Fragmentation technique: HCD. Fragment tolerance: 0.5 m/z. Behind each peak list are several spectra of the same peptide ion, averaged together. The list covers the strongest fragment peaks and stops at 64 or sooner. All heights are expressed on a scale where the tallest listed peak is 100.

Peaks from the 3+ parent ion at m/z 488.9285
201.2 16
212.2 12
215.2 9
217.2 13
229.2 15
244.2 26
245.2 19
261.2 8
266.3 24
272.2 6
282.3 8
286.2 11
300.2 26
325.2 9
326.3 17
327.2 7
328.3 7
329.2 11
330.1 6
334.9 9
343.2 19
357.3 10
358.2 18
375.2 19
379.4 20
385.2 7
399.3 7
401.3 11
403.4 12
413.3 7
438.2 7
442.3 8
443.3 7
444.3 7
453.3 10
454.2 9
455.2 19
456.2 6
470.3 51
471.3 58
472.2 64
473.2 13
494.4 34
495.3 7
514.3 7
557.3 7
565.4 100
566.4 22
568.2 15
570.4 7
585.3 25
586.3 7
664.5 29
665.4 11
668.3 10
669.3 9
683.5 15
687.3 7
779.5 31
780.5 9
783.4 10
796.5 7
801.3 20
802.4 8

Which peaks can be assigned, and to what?
mz,ion
379.4,y3
494.4,y4
565.4,y5
664.5,y6
779.5,y7
212.2,b2
343.2,b3
472.2,b4
585.3,b5
801.3,b7
401.3,b7 2+
455.2,b4-NH3
568.2,b5-NH3
668.3,b6-H2O
334.9,b6-H2O 2+
783.4,b7-H2O
444.3,a4
456.2,b4-NH3 M+1
473.2,b4 M+1
495.3,y4 M+1
566.4,y5 M+1
586.3,b5 M+1
665.4,y6 M+1
780.5,y7 M+1
802.4,b7 M+1

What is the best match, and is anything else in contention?
NPMELTDVADL[Label:13C(6)]LK
Reliability: 99%